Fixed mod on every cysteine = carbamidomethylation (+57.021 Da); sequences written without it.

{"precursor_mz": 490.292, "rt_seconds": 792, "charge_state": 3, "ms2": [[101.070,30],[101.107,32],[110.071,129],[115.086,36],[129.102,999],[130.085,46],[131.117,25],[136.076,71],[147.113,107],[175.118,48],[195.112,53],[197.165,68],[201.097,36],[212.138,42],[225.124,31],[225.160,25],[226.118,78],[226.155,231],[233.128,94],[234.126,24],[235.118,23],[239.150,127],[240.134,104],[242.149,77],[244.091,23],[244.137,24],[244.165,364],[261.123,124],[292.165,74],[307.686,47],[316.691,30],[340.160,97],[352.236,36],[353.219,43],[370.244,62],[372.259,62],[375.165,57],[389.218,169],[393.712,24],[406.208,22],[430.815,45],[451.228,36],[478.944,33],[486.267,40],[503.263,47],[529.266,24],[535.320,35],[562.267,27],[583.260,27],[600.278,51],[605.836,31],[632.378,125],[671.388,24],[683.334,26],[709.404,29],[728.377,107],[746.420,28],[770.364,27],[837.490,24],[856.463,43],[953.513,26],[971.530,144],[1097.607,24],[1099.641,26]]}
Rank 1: KLQKPQNPYKPK
Match probability: 0.99
Also possible: nothing close
Modified residues: none
Chemical formula: C68H113N19O17
Backbone bonds with an ion: 8 of 11
Precursor neutral mass: 1467.854 Da
Peak identities:
147.113 → y1
244.165 → y2
372.259 → y3
535.320 → y4
632.378 → y5
316.691 → y5^2+
746.420 → y6
971.530 → y8
486.267 → y8^2+
370.244 → b3
837.490 → b7
1097.607 → b9
129.102 → y1-18
130.085 → y1-17
226.155 → y2-18
605.836 → y10-17^2+
225.160 → b2-17
352.236 → b3-18
353.219 → b3-17
101.107 → a1
340.160 → int PQN
375.165 → int NPY
389.218 → int PYK
503.263 → int NPYK
600.278 → int PQNPY
101.070 → Imm-Q
136.076 → Imm-Y

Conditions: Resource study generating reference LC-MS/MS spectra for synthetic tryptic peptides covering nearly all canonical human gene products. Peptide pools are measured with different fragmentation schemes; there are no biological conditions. Recorded for this sample: run type: standard. Spectra were acquired by HCD fragmentation. The peptides are synthetic standards.